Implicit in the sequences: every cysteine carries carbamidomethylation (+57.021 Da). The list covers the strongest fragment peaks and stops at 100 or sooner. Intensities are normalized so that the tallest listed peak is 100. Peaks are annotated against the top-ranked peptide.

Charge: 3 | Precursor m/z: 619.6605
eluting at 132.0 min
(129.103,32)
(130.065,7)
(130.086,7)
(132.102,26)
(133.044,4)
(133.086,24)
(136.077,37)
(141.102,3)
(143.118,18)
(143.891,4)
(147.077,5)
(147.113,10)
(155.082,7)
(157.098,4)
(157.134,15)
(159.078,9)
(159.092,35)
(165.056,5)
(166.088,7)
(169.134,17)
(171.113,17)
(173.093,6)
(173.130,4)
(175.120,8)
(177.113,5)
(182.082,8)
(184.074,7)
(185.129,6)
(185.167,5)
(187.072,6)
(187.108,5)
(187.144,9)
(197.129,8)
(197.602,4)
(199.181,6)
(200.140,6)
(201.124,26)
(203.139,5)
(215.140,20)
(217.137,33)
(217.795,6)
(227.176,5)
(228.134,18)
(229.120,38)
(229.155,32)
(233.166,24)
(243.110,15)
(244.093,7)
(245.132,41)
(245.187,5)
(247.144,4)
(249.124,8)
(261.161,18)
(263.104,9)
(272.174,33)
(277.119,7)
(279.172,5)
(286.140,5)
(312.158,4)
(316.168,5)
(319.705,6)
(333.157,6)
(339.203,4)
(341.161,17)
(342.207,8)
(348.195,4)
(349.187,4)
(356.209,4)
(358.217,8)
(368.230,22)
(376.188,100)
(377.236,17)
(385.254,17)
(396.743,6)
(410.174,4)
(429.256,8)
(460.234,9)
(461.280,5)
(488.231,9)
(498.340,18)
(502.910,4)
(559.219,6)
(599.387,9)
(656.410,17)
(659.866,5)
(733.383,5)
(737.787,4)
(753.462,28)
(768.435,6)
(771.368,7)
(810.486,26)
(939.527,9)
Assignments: [(159.092, "immonium W"), (272.174, "y2"), (753.462, "y7"), (810.486, "y8"), (368.230, "y3-NH3"), (143.118, "a2"), (498.340, "y4"), (228.134, "b3"), (656.410, "y6"), (385.254, "y3"), (171.113, "b2"), (377.236, "y7²⁺"), (939.527, "y9"), (599.387, "y5"), (175.120, "y1"), (244.093, "int. AGD"), (771.368, "b7"), (200.140, "a3"), (319.705, "y6-H2O²⁺"), (396.743, "y8-H2O²⁺")]
Match: VAGDEWLFEGPGTLIPR - confident, 99%
Modifications: none | Chemical formula: C86H129N21O25 | Intensity explained: 28% | Protein match: Major vault protein (NEMVEDRAFT_v1g190506, A7SJL4) | Protein positions: 142-158 | Species: Nematostella vectensis | Order not shown by the fragments: V1-A2, D4-L7

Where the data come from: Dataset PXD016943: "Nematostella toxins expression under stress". The biological source of the sample is Nematostella vectensis. Sample conditions: material: whole polyps (3 females pooled); strain: North Carolina population; treatment: control (20 °C, normal conditions). For digestion, trypsin was used. The instrument in this experiment was Q Exactive; ions were fragmented by HCD.